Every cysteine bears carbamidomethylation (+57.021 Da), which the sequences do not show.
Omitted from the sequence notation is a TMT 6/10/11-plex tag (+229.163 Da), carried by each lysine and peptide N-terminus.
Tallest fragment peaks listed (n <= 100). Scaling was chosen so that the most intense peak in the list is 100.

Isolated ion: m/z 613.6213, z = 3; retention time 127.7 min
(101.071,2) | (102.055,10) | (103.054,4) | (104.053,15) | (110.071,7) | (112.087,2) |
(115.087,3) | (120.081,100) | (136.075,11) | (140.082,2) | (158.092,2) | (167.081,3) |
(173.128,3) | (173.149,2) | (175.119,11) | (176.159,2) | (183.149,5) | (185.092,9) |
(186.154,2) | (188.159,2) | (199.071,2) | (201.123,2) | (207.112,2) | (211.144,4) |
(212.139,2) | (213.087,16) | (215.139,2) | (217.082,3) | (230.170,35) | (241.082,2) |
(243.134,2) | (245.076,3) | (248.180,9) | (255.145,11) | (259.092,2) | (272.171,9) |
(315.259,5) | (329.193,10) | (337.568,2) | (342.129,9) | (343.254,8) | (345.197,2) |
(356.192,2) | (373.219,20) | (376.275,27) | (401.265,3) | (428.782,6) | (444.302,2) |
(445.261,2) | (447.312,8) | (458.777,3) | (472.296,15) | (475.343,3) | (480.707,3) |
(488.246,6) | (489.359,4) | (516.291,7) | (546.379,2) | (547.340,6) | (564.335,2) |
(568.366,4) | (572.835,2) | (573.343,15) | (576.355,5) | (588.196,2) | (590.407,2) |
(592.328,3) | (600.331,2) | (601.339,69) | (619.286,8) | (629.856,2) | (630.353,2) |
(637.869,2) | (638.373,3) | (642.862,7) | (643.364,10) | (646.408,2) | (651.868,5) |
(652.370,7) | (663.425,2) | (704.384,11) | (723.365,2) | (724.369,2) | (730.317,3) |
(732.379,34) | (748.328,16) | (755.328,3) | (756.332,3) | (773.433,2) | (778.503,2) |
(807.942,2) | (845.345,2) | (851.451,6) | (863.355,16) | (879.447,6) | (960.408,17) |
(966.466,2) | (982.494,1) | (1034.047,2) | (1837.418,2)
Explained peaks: y1 (175.119), y2 (272.171), y3 (373.219), y4 (488.246), y5 (619.286), y6 (748.328), y7 (863.355), y8 (960.408), y8++ (480.707), b1 (343.254), b2 (472.296), b3 (601.339), b4 (732.379), b5 (879.447), y1-NH3 (158.092), y2-NH3 (255.145), y3-NH3 (356.192), y6-H2O (730.317), y7-H2O (845.345), a1 (315.259), a2 (444.302), a3 (573.343), a4 (704.384), a5 (851.451), int. PD-CO (185.092), int. DT-H2O (199.071), int. PD (213.087), int. DT (217.082), int. EE-H2O (241.082), int. DE (245.076), int. EE (259.092), int. PDE (342.129), int. PDEMD (588.196), immonium E (102.055), immonium M (104.053), immonium R-NH3 (112.087), immonium F (120.081), tag ion (230.170)
Sequences that fit:
#1 LEEMFPDEMDTPR: 0.99
Modified residues: only the fixed ones; Theoretical neutral mass: 1837.8429 Da; Intensity explained: 68%; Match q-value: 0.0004; Measured neutral mass: 1837.842 Da

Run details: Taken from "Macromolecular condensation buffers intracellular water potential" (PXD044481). The sample is from Mus musculus. Sample details: material: primary lung fibroblasts; tmt channels: control, hypoosmotic, hyperosmotic, low temperature, high temperature (duplicates) mixed in one run. enzyme=trypsin. Peptides were fragmented with HCD and the spectra were recorded on Q Exactive.